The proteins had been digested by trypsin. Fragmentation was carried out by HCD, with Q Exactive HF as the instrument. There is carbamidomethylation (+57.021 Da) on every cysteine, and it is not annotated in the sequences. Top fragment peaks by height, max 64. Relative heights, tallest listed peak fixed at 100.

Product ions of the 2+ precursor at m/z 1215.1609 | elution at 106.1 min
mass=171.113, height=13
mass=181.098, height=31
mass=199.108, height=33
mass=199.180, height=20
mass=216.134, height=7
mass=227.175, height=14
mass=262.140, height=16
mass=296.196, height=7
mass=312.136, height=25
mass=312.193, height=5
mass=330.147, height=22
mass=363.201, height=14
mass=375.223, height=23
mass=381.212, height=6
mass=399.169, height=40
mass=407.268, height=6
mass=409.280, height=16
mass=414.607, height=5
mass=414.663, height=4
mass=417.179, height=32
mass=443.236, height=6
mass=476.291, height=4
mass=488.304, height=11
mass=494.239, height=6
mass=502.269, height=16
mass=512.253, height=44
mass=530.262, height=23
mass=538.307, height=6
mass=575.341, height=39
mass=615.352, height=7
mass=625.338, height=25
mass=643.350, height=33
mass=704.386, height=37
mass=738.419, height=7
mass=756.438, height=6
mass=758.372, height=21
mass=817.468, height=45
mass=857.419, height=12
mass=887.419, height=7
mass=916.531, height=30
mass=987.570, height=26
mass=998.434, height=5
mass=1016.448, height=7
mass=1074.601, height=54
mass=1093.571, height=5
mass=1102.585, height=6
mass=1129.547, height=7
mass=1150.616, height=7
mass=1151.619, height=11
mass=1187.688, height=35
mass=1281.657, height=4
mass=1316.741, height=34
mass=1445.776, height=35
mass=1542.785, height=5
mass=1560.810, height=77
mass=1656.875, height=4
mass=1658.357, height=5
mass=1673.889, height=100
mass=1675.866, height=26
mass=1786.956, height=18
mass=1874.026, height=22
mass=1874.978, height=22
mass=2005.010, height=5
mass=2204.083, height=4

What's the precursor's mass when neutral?
Taking the proton mass 1.00728 off the m/z and then multiplying by 2 gives 2428.307 Da.

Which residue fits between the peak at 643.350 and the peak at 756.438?
A residue mass of 113.084, that of leucine or isoleucine (L/I), matches the observed gap of 113.088.

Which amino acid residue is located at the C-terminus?
K (lysine).

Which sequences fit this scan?
LLPTMSILDEELSAVIESLLDK
Confidence in the match: very strong

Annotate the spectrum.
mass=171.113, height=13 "internal-AV"
mass=181.098, height=31 "internal-PT-H2O"
mass=199.108, height=33 "internal-PT"
mass=199.180, height=20 "a_2"
mass=216.134, height=7 "unassigned"
mass=227.175, height=14 "b_2"
mass=262.140, height=16 "y_2"
mass=296.196, height=7 "unassigned"
mass=312.136, height=25 "internal-PTM-H2O"
mass=312.193, height=5 "internal-LPT"
mass=330.147, height=22 "internal-PTM"
mass=363.201, height=14 "unassigned"
mass=375.223, height=23 "y_3"
mass=381.212, height=6 "unassigned"
mass=399.169, height=40 "unassigned"
mass=407.268, height=6 "b_4-H2O"
mass=409.280, height=16 "unassigned"
mass=414.607, height=5 "unassigned"
mass=414.663, height=4 "unassigned"
mass=417.179, height=32 "internal-PTMS"
mass=443.236, height=6 "unassigned"
mass=476.291, height=4 "unassigned"
mass=488.304, height=11 "y_4"
mass=494.239, height=6 "unassigned"
mass=502.269, height=16 "unassigned"
mass=512.253, height=44 "unassigned"
mass=530.262, height=23 "internal-PTMSI"
mass=538.307, height=6 "b_5-H2O"
mass=575.341, height=39 "y_5"
mass=615.352, height=7 "a_6"
mass=625.338, height=25 "b_6-H2O"
mass=643.350, height=33 "b_6"
mass=704.386, height=37 "y_6"
mass=738.419, height=7 "b_7-H2O"
mass=756.438, height=6 "b_7"
mass=758.372, height=21 "unassigned"
mass=817.468, height=45 "y_7"
mass=857.419, height=12 "unassigned"
mass=887.419, height=7 "unassigned"
mass=916.531, height=30 "y_8"
mass=987.570, height=26 "y_9"
mass=998.434, height=5 "unassigned"
mass=1016.448, height=7 "unassigned"
mass=1074.601, height=54 "y_10"
mass=1093.571, height=5 "y_20-NH3^2+"
mass=1102.585, height=6 "unassigned"
mass=1129.547, height=7 "unassigned"
mass=1150.616, height=7 "unassigned"
mass=1151.619, height=11 "unassigned"
mass=1187.688, height=35 "y_11"
mass=1281.657, height=4 "unassigned"
mass=1316.741, height=34 "y_12"
mass=1445.776, height=35 "y_13"
mass=1542.785, height=5 "y_14-H2O"
mass=1560.810, height=77 "y_14"
mass=1656.875, height=4 "y_15-NH3"
mass=1658.357, height=5 "unassigned"
mass=1673.889, height=100 "y_15"
mass=1675.866, height=26 "unassigned"
mass=1786.956, height=18 "y_16"
mass=1874.026, height=22 "y_17"
mass=1874.978, height=22 "unassigned"
mass=2005.010, height=5 "y_18"
mass=2204.083, height=4 "unassigned"

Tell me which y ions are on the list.
y2, y3, y4, y5, y6, y7, y8, y9, y10, y11, y12, y13, y14, y15, y16, y17 and y18.

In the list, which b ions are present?
b2, b6 and b7.

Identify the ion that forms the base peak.
The ion y_15 gives the peak at m/z 1673.889; it corresponds to the last 15 residues (LDEELSAVIESLLDK), charge 1+.